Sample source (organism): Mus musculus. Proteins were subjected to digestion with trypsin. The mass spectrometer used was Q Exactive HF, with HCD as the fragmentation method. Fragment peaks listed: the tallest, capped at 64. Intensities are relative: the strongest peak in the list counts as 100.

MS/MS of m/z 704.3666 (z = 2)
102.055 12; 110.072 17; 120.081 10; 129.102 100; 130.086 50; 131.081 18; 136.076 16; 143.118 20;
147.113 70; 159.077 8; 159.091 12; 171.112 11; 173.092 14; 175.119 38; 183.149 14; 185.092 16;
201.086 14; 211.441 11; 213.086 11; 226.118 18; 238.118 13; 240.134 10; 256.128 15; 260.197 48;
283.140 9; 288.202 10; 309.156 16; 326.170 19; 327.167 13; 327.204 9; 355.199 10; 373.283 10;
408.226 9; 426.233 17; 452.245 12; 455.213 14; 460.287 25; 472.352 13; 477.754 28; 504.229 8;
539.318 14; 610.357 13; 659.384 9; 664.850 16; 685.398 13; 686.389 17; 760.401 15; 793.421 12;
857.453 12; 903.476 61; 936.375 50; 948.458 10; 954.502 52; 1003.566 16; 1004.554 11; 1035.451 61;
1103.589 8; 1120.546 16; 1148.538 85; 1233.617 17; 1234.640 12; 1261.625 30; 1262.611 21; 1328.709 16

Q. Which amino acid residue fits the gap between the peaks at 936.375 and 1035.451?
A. They sit 99.076 apart, and that matches valine (V) (residue mass 99.068).

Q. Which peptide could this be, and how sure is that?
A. AEWYRDDVLLK
Match probability: 0.99

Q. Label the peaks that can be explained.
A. 102.055 = immonium E | 129.102 = y(1)-H2O | 130.086 = y(1)-NH3 | 136.076 = immonium Y | 147.113 = y(1) | 159.091 = immonium W | 173.092 = a(2) | 201.086 = b(2) | 260.197 = y(2) | 373.283 = y(3) | 472.352 = y(4) | 936.375 = b(7) | 1003.566 = y(8)-H2O | 1004.554 = y(8)-NH3 | 1035.451 = b(8) | 1120.546 = a(9) | 1148.538 = b(9) | 1261.625 = b(10)
Likely co-fragmented peptide: GLPSAVALAPQTVPVEKDTSK (3+), giving 171.112 = b(2) | 355.199 = b(4) | 426.233 = b(5) | 903.476 = y(8) | 1103.589 = y(10) | 1328.709 = y(12)